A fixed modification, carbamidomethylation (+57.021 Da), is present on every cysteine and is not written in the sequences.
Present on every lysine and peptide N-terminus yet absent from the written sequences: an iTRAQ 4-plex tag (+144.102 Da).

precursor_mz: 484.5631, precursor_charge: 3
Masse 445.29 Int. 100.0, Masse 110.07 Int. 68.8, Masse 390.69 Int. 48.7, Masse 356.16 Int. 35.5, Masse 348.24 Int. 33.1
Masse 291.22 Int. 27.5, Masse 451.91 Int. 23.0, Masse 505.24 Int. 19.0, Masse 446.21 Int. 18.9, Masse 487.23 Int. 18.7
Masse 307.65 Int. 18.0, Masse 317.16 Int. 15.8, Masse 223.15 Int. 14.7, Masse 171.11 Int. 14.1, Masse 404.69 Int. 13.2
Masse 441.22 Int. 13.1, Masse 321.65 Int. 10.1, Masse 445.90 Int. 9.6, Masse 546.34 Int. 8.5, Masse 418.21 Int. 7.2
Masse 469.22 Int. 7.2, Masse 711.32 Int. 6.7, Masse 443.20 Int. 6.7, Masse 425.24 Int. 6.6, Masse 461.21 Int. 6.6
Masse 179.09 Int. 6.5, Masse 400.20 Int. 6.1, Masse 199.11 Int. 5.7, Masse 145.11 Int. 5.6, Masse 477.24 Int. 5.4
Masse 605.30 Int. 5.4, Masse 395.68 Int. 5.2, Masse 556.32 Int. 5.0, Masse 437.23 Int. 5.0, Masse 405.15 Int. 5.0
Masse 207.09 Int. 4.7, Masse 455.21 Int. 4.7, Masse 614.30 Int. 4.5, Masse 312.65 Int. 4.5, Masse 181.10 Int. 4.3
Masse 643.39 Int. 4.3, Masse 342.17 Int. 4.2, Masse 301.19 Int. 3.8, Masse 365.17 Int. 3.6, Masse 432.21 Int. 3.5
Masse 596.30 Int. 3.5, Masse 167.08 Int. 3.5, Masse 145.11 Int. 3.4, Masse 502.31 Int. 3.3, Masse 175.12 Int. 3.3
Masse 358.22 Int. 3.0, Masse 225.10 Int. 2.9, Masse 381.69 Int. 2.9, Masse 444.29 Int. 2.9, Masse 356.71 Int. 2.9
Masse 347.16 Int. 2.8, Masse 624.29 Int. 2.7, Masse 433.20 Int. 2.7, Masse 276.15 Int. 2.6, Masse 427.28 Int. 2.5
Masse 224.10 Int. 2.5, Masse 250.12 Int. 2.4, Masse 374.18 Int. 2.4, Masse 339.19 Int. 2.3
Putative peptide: GDTSHS[Phospho]PTPGK (99%)
Molecular formula: C52[13C]6H95N16[15N]2O23P | Backbone bonds with an ion: 9 of 10 | Species: Mus musculus | Precursor neutral mass: 1450.667 Da | Order taken from the database: G1-D2
Fragment matches: imm(H) (110.07), intact tag (145.11), int. PT-CO (171.11), int. PT-H2O (181.10), int. PT (199.11), int. SH-H2O (207.09), y3++ (223.15), int. SH (225.10), y1 (291.22), b5-H2O++ (312.65), b2 (317.16), b5++ (321.65), y2 (348.24), b6-H3PO4++ (356.16), y6-H3PO4++ (356.71), b3-H2O (400.20), b7-H3PO4++ (404.69), b6++ (405.15), b3 (418.21), y7-H3PO4++ (425.24), y3-H2O (427.28), y3 (445.29), parent-H3PO4+++ (451.91), b8-H3PO4++ (455.21), a4 (477.24), b4-H2O (487.23), b4 (505.24), y4 (546.34), b5-H2O (624.29), y5 (643.39), b6-H3PO4 (711.32)

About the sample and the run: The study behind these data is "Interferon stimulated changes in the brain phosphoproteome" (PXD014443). The sample derives from Mus musculus. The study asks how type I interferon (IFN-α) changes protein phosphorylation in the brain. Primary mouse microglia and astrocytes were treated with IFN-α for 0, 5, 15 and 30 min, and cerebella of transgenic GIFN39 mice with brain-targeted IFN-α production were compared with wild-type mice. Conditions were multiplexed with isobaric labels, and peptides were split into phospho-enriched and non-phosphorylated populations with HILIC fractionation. Enzyme used for proteolysis: trypsin. Measurements were performed with Q Exactive as the instrument.